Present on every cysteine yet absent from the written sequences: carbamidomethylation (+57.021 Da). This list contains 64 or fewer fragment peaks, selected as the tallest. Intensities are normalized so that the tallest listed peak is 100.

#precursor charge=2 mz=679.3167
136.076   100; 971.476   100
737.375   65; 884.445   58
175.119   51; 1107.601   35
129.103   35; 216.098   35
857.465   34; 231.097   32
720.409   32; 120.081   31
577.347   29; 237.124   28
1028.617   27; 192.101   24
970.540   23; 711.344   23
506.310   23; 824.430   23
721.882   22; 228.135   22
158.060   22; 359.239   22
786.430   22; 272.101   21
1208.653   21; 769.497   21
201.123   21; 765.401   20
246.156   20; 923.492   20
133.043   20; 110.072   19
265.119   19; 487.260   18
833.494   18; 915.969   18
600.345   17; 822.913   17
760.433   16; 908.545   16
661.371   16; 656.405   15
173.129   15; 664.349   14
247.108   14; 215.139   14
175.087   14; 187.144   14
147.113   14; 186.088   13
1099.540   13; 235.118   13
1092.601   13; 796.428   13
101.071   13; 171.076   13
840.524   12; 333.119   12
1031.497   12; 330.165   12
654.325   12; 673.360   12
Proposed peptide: GSGGQSFCAFLAR
How sure: 0.99
Competing matches: none in contention
Formula: C58H88N18O18S
Theoretical neutral mass: 1356.6245 Da
Matched intensity: 29%
Bonds covered: 9 of 12
Source protein: Glutamine amidotransferase type-2 domain-containing protein (DPMN_054007, A0A9D4CPW1)
Residues: 1314-1326
Order taken from the database: G1-G4
Marked peaks: 101.071 is immonium Q; 120.081 is immonium F; 133.043 is immonium C(cam); 175.119 is y1; 246.156 is y2; 359.239 is y3; 506.310 is y4; 577.347 is y5; 737.375 is y6; 884.445 is y7; 971.476 is y8; 1099.540 is y9
Probable co-eluting peptide: INTEVVACSVDSPHTHLAWINTPR, charge 4, m/z 680.09; its peaks: 228.135 is b2; 487.260 is y4; 600.345 is y5; 786.430 is y6; 857.465 is y7; 1107.601 is y9; 1208.653 is y10

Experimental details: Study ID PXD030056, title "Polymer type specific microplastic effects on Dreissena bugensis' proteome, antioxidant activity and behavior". Taxon: Dreissena rostriformis bugensis. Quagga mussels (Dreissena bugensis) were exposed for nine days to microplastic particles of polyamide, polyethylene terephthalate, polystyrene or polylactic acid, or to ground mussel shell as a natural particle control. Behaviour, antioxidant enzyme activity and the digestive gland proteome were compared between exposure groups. Sample conditions: material: digestive gland. Proteolysis was carried out with trypsin. Instrument of acquisition: Q Exactive HF-X.